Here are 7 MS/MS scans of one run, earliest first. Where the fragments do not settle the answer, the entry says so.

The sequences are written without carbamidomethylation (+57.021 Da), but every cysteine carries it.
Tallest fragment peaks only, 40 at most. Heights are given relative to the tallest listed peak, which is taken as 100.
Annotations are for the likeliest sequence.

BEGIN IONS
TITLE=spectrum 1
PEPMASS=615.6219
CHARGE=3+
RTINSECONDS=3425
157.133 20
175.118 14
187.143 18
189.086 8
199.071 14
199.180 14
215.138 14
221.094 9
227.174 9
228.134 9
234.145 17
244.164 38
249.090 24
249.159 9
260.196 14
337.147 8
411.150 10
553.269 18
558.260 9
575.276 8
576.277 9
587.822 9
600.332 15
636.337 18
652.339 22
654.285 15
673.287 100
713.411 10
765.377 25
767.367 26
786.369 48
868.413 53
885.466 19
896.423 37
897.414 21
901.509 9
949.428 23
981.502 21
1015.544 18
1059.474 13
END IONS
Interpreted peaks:
y2 +SK	234.145
y5 +MKE(+14.02)	636.337
y6 +E	765.377
y7 +M	896.423
y8 +Y	1059.474
b5	558.260
b6 +D	673.287
b6^2	337.147
b7 +L	786.369
b8 +Y	949.428
Putative IDs: {"TREGNDLYMEMKE(+14.02)SK": 0.45, "TREGNDLYMEMK(+14.02)ESK": 0.40}
Localization is not certain.
Observed mass: 1843.844 Da

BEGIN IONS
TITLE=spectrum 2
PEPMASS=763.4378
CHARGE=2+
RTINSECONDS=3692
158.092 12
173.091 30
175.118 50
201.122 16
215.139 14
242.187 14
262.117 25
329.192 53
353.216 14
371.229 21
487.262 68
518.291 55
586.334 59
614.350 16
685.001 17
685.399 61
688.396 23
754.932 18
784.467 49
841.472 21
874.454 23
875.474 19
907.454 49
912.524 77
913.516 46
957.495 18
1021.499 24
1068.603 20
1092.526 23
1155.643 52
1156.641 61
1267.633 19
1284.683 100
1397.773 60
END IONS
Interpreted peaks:
y1 +R	175.118
y3 +PG	329.192
y5 +GT	487.262
y6 +V	586.334
y7 +V	685.399
y8 +V	784.467
y9 +Q	912.524
y1-NH3	158.092
Putative IDs: {"KVEAGQQVVVGTPGR selected as M+1": 0.90}
Bond coverage: 7 of 14; Observed mass: 1524.861 Da (M+1 peak)

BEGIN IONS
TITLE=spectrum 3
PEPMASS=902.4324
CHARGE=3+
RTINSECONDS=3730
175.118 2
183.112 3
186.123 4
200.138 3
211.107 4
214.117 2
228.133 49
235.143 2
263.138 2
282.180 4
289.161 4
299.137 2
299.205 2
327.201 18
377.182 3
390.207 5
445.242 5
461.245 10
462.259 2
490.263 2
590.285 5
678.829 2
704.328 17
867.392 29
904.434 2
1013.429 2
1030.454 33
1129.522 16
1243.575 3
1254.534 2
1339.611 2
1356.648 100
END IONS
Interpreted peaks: no assignments
Putative IDs: no confident match
Observed mass: 2704.275 Da

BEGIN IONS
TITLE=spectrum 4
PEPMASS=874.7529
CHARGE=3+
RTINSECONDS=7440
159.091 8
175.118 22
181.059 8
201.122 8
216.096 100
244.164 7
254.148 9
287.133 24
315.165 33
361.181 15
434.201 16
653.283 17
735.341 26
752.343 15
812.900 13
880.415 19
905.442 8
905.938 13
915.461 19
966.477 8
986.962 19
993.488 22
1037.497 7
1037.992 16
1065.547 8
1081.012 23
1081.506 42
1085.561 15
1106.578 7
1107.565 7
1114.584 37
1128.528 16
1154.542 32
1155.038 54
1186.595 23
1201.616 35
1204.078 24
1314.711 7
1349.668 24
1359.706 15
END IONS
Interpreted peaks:
y1 +R	175.118
y3 +GE	361.181
y5 +YE	653.283
y6 +V	752.343
y7 +Q	880.415
y8 +I	993.488
y9 +L	1106.578
y12 +PGV	1359.706
y16^2	905.442
y17^2 +Y	986.962
y18^2 +T	1037.497
y19^2 +S	1081.012
y20^2 +F	1154.542
y21^2 +V	1204.078
b2 +SQ	216.096
b3 +V	315.165
y2-NH3	287.133
y6-NH3	735.341
int. PGV	254.148
y16^2+i	905.938
y18^2+i	1037.992
y19^2+i	1081.506
y20^2+i	1155.038
Putative IDs: {"SQVFSTYADNQPGVLIQVYEGER plus a sodium ion in place of a proton (+21.982 Da), site not determined": 0.90}
Observed mass: 2621.237 Da

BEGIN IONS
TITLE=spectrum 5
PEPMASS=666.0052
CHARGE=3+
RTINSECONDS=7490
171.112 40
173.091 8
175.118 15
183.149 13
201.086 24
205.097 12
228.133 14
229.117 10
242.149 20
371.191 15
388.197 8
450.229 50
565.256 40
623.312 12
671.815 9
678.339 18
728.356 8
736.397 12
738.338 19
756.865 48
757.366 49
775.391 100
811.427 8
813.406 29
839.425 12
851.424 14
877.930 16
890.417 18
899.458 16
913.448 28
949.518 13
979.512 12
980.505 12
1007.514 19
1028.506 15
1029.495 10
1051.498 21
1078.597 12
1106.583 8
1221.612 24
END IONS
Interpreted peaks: no assignments
Putative IDs: unassigned
Observed mass: 1994.994 Da

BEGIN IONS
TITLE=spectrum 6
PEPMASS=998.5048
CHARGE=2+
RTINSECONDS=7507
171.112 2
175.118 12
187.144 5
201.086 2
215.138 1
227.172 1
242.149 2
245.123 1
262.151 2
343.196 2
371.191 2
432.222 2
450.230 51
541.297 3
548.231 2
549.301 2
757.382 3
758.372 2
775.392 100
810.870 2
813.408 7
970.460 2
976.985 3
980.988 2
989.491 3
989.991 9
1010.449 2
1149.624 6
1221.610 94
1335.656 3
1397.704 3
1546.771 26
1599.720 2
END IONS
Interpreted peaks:
y1 +R	175.118
y2 +S	262.151
y4 +ST	450.230
y7 +PLD	775.392
y15^2	813.408
b2 +GI	171.112
b3 +A	242.149
b4 +E	371.191
b6 +LG	541.297
b12	1221.610
b15 +PLD	1546.771
y2-NH3	245.123
y4-H2O	432.222
y5-NH3	548.231
y7-H2O	757.382
y7-NH3	758.372
a4	343.196
precursor-H2O^2	989.491
precursor-NH3^2	989.991
int. AE	201.086
Putative IDs: {"GIAELGIYPAVDPLDSTSR plus a sodium ion in place of a proton (+21.982 Da), site not determined": 0.40}
Observed mass: 1994.995 Da

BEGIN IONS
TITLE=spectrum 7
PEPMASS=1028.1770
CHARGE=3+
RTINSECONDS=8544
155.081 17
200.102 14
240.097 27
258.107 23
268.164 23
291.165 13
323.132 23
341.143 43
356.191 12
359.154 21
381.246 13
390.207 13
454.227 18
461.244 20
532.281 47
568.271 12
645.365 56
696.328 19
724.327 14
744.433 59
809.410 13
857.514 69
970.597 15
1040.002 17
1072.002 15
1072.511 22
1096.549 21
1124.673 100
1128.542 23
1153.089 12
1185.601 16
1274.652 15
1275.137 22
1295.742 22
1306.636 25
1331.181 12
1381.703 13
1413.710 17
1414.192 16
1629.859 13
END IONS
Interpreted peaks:
y3 +TNR	390.207
y4 +A	461.244
y5 +A	532.281
y6 +I	645.365
y7 +V	744.433
y8 +I	857.514
y9 +I	970.597
y11 +PG	1124.673
y13 +GN	1295.742
y20^2	1072.002
y21^2 +L	1128.542
b2 +EQ	258.107
b3 +T	359.154
y20-CH4SO^2	1040.002
y21-CH4SO^2	1096.549
b2-H2O	240.097
b3-H2O	341.143
b4-H2O	454.227
b5-H2O	568.271
b6-H2O	696.328
b7-H2O	809.410
int. PG	155.081
int. PGI	268.164
int. LNQ	356.191
int. PGII	381.246
y20^2+i	1072.511
Putative IDs: {"EQTLNQILTEM(+15.99)DGFEGNPGIIVIAATNR and a sodium ion in place of a proton (+21.982 Da), position not fixed by the fragments": 0.40}
Observed mass: 3081.509 Da

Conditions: For digestion, trypsin was used. The mass spectrometer was Q Exactive.